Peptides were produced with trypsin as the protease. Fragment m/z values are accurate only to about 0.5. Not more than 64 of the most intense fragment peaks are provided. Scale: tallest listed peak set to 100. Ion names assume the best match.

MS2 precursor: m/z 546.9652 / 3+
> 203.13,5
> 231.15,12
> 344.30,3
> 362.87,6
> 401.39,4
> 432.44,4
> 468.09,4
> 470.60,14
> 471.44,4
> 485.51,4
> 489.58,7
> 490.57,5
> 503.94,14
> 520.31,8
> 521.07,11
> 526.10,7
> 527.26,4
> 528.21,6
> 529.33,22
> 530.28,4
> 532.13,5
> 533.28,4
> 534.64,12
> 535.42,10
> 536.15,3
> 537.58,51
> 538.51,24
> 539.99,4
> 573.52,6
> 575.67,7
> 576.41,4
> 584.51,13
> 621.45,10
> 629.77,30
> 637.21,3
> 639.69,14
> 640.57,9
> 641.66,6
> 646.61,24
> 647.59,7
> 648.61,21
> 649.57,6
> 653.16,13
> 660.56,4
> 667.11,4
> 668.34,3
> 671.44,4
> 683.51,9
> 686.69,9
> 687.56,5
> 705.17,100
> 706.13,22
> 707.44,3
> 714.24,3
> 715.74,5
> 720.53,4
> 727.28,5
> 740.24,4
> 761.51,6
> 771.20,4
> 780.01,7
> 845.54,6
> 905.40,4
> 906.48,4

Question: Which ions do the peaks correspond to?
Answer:
- y9(2+), 520.31
- y10(2+), 584.51
- y11(2+), 648.61
- y12(2+), 705.17
- b2, 231.15
- b3, 344.30
- a2, 203.13
- y12(3+) or y8(2+), 470.60

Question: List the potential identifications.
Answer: TELQQVTDSHVLIR (high)

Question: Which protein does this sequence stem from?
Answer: ER membrane protein complex subunit 3 (CGI_10028692, K1QVS1), residues 42 to 55.

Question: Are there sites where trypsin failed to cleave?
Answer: Missed cleavages: none.

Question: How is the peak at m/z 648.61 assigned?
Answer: m/z 648.61 is y11(2+): the last 11 residues (QQVTDSHVLIR), charge 2+.

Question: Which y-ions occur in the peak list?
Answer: y9, y10, y11 and y12.